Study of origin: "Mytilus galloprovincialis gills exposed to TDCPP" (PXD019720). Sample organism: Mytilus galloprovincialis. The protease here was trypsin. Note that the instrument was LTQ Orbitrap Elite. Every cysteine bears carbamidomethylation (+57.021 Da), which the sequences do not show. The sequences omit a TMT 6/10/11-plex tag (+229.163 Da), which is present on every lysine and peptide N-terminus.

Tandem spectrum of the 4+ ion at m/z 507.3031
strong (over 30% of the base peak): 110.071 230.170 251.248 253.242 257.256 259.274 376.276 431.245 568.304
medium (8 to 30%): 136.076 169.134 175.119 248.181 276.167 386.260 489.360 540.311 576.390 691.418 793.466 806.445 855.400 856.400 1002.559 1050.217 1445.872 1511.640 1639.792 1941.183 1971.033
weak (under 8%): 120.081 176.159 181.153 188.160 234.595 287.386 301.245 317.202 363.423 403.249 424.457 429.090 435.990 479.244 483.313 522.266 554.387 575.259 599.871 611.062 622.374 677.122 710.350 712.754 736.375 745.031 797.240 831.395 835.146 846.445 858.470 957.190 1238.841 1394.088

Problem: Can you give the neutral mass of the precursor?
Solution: First m/z − 1.00728, then × 4: 2025.183 Da.

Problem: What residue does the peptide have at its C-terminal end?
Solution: Lysine, K.

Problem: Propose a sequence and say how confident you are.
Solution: SNHVKPVDDSIK [0.99]

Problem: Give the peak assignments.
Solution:
376.276 → y1
489.360 → y2
576.390 → y3
691.418 → y4
806.445 → y5
1002.559 → y7
317.202 → b1
431.245 → b2
568.304 → b3
403.249 → a2
540.311 → a3
554.387 → int VKP
110.071 → imm(H)
230.170 → cleaved tag

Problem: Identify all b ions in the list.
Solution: b1, b2 and b3.

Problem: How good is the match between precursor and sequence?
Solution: +0.3 ppm, based on a calculated m/z of 507.3030.

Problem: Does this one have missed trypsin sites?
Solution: Zero missed sites.